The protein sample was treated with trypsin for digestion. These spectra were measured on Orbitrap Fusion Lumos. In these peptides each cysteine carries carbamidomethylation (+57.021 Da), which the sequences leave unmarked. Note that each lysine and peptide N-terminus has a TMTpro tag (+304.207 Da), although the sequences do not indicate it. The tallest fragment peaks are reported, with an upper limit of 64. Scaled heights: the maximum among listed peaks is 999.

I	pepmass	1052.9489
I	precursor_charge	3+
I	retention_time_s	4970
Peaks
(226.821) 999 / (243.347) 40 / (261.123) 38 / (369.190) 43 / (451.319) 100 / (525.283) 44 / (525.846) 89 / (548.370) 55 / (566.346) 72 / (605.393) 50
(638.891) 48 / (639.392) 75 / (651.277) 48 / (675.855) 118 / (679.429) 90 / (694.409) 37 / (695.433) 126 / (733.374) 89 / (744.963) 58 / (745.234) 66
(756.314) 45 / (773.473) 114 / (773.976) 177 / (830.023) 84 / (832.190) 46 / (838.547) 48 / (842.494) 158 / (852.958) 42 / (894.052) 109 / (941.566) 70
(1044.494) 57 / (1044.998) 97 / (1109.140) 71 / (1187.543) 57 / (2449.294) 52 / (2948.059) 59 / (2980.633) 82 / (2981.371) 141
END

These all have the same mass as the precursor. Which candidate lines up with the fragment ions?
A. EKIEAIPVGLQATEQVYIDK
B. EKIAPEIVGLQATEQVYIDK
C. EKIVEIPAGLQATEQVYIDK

Which one? B, EKIAPEIVGLQATEQVYIDK. How many b and y ions match? 10 for A, 12 for B and 9 for C.

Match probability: 99%
Fragment matches:
- b9++ isotope, 773.976
- y4, 842.494
- b7++, 695.433
- b9++, 773.473
- b11++, 894.052
- y1, 451.319
- y3, 679.429
- b4++, 525.846
- b10++, 830.023
- y2, 566.346
- y5, 941.566
- b8++, 744.963
- b6++, 638.891